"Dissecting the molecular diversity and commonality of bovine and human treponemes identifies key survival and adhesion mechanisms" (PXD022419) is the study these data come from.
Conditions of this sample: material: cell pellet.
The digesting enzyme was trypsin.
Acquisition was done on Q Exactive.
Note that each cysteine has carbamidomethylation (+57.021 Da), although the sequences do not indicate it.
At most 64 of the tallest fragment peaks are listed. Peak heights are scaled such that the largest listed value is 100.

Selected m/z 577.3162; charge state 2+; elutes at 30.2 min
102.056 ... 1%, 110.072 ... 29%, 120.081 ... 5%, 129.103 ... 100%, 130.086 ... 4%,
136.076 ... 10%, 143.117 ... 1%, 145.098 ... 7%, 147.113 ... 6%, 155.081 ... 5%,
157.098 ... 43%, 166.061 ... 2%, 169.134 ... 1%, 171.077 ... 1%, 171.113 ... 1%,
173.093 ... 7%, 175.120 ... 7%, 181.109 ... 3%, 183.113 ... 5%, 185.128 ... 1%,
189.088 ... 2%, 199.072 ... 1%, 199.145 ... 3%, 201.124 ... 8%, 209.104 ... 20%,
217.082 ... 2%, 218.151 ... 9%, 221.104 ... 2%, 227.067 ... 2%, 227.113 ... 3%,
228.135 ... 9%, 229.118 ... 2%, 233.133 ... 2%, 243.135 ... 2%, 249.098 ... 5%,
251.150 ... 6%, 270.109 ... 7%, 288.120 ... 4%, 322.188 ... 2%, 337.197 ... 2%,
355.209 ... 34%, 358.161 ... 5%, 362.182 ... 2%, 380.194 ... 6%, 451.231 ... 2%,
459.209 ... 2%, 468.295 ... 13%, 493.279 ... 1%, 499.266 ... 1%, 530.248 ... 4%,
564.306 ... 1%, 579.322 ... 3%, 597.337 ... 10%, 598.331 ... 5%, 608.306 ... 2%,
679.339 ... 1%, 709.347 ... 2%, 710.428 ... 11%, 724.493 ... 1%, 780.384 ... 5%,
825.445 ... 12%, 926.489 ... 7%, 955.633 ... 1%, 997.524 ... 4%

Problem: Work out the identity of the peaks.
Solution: 147.113: y1 +K, 218.151: y2 +A, 355.209: y3 +H, 468.295: y4 +I, 597.337: y5 +E, 710.428: y6 +I, 825.445: y7 +D, 926.489: y8 +T, 997.524: y9 +A, 499.266: y9++, 157.098: b2 +GV, 228.135: b3 +A, 130.086: y1-NH3, 201.124: y2-NH3, 337.197: y3-H2O, 579.322: y5-H2O, 129.103: a2, 143.117: internal-VA-CO, 145.098: internal-AT-CO, 155.081: internal-AT-H2O, 171.113: internal-VA, 173.093: internal-AT, 181.109: internal-HA-CO, 189.088: internal-TD-CO, 199.072: internal-TD-H2O, 209.104: internal-HA, 217.082: internal-TD, 229.118: internal-DI, 243.135: internal-IE, 251.150: internal-IH, 270.109: internal-ATD-H2O, 288.120: internal-ATD, 322.188: internal-IHA, 358.161: internal-DIE, 362.182: internal-EIH-H2O, 380.194: internal-EIH, 451.231: internal-EIHA, 459.209: internal-TDIE, 493.279: internal-IEIH, 102.056: immonium E, 110.072: immonium H

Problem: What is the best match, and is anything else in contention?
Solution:
#1 GVATDIEIHAK | 0.99

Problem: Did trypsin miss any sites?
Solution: No missed sites.